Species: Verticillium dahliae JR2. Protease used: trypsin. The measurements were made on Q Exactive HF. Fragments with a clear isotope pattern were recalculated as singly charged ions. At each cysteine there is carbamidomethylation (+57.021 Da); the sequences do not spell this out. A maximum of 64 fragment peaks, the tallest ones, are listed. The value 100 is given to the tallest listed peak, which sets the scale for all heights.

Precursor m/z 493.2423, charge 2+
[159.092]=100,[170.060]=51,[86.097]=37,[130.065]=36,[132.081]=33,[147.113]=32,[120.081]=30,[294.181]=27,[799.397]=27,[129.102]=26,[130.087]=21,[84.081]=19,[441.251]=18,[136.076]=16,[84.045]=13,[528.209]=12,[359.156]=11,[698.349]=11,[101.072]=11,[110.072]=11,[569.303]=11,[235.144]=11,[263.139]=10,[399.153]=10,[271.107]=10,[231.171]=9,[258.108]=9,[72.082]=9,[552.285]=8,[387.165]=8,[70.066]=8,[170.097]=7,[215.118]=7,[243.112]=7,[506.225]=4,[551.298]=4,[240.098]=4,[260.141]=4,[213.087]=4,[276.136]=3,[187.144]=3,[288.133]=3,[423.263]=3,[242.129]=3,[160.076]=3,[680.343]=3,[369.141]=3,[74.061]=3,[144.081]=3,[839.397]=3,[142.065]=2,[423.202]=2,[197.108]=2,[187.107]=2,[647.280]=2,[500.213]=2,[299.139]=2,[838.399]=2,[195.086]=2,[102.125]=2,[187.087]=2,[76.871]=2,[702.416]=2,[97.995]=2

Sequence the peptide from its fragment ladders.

For the precursor at m/z 493.2423 in charge state 2+, the neutral mass is 984.470 Da.

y ladder, starting at 19.018 for water plus a proton, read from the C-terminus:
y1 147.113: +128.095 = K
y2 294.181: +147.068 = F
y3 441.251: +147.070 = F
y4 569.303: +128.052 = Q
y5 698.349: +129.046 = E
y6 799.397: +101.048 = T
From the final y ion to the whole peptide (MH+): 186.08 = W

The matched peptide reads WTEQFFK and has a calculated mass of 984.471 Da.

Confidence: near certain, 99%
Labelled peaks:
74.061,immonium T
84.045,immonium E-H2O
84.081,immonium K-NH3
101.072,immonium Q
120.081,immonium F
129.102,y1-H2O
130.087,y1-NH3
147.113,y1
159.092,immonium W
240.098,internal EQ-H2O
258.108,internal EQ
260.141,a2
276.136,internal QF
288.133,b2
294.181,y2
359.156,internal TEQ
423.202,internal QFF
441.251,y3
506.225,internal TEQF
528.209,b4-NH3
551.298,y4-H2O
552.285,y4-NH3
569.303,y4
680.343,y5-H2O
698.349,y5
799.397,y6